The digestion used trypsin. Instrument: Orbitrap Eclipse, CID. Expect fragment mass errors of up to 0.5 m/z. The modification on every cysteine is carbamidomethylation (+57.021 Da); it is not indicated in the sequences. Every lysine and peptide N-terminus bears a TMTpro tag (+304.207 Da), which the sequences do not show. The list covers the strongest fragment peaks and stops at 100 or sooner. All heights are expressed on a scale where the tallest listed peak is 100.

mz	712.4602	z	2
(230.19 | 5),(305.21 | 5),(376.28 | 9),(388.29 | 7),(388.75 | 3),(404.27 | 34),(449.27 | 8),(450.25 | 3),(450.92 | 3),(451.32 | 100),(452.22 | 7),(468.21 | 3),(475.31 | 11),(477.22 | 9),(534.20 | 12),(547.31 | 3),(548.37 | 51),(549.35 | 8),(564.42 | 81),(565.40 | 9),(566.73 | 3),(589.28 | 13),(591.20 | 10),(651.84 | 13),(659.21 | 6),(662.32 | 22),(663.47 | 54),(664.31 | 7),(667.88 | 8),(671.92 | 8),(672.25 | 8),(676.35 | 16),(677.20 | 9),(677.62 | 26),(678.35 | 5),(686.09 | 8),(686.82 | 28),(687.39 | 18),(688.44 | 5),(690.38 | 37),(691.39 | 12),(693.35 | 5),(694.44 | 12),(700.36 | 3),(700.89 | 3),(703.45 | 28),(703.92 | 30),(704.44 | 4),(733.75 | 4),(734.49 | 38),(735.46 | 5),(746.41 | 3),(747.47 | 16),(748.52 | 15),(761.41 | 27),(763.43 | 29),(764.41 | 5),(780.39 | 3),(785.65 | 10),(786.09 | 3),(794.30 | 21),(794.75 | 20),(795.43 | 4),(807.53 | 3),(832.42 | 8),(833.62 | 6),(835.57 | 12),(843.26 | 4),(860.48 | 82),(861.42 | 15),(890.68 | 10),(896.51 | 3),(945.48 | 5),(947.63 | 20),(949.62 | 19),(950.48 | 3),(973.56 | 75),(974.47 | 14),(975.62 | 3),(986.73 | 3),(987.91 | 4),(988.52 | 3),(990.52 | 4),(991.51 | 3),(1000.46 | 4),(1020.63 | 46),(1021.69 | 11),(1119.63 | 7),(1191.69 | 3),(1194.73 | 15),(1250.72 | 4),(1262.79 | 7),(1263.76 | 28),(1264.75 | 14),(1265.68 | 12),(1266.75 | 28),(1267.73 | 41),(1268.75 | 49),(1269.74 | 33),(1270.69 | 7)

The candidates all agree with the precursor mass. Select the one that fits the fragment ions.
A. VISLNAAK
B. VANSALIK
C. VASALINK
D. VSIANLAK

Which one? B, VANSALIK. b and y ions with a match: 4 for A, 14 for B, 9 for C and 4 for D.

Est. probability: 99%
Matched peaks: 376.28: a1 | 404.27: b1 | 451.32: y1 | 452.22: y1 iso1 | 475.31: b2 | 547.31: y2-NH3 | 564.42: y2 | 565.40: y2 iso1 | 589.28: b3 | 676.35: b4 | 677.62: y3 | 703.45: precursor-H2O++ | 747.47: b5 | 748.52: y4 | 835.57: y5 | 860.48: b6 | 861.42: b6 iso1 | 949.62: y6 | 950.48: y6 iso1 | 973.56: b7 | 974.47: b7 iso1 | 1020.63: y7 | 1021.69: y7 iso1